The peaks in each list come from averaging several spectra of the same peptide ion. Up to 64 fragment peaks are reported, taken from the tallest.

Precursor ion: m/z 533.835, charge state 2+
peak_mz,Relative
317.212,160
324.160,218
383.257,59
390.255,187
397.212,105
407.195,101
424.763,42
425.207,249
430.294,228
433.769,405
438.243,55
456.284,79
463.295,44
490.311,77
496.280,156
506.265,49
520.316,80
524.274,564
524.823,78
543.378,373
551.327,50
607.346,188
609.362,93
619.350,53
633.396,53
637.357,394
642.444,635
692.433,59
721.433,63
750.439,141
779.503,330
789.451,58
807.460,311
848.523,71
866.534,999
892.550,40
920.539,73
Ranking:
- SISHVIIGLK (prob. 99%)
Modified residues: none
Molecular formula: C49H87N13O13
Matched intensity: 91%
Bonds covered: 9 of 9
Assignments:
- 317.212: y3
- 324.160: int SHV
- 383.257: int VIIG
- 390.255: y7++
- 397.212: a4
- 407.195: b4-H2O
- 424.763: y8-H2O++
- 425.207: b4
- 430.294: y4
- 433.769: y8++
- 463.295: int HVII
- 490.311: y9++
- 496.280: a5
- 506.265: b5-H2O
- 524.274: b5
- 524.823: precursor-H2O++
- 543.378: y5
- 609.362: a6
- 619.350: b6-H2O
- 637.357: b6
- 642.444: y6
- 750.439: b7
- 779.503: y7
- 789.451: b8-H2O
- 807.460: b8
- 848.523: y8-H2O
- 866.534: y8
- 892.550: a9
- 920.539: b9

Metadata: The analysed material came from Zea mays. Note that fragmentation was by CID.